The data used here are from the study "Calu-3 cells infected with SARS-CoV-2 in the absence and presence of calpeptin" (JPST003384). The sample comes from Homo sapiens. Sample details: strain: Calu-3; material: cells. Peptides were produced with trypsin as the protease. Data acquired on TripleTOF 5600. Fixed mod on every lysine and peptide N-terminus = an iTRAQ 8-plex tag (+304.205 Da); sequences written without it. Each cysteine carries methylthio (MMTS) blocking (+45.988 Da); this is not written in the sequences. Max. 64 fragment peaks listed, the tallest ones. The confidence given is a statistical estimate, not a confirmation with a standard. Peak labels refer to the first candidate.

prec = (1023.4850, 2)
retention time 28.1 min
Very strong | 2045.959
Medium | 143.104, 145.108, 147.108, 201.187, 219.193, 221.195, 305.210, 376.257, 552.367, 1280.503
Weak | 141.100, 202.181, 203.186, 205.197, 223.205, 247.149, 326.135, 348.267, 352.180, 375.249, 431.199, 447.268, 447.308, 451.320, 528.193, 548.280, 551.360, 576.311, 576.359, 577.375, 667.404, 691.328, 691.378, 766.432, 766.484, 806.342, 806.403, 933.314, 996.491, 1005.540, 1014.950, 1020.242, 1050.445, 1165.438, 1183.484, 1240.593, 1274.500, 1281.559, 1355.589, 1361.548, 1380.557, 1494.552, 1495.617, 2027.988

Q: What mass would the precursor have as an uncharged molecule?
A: 2044.955 Da [(m/z − 1.00728) × 2].

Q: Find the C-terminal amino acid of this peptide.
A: Residue: lysine (K).

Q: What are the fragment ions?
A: 451.320 y1, 552.367 y2, 667.404 y3, 1240.593 y8, 1355.589 y9, 376.257 b1, 1050.445 b7, 1280.503 b9, 1361.548 b10-H2O, 2045.959 p

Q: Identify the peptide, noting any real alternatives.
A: AAEDDEDDDVDTK
Estimated confidence: confident
Next best: nothing close

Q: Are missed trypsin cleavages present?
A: Zero missed sites.

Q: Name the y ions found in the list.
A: y1, y2, y3, y8 and y9.

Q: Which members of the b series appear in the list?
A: b1, b7 and b9.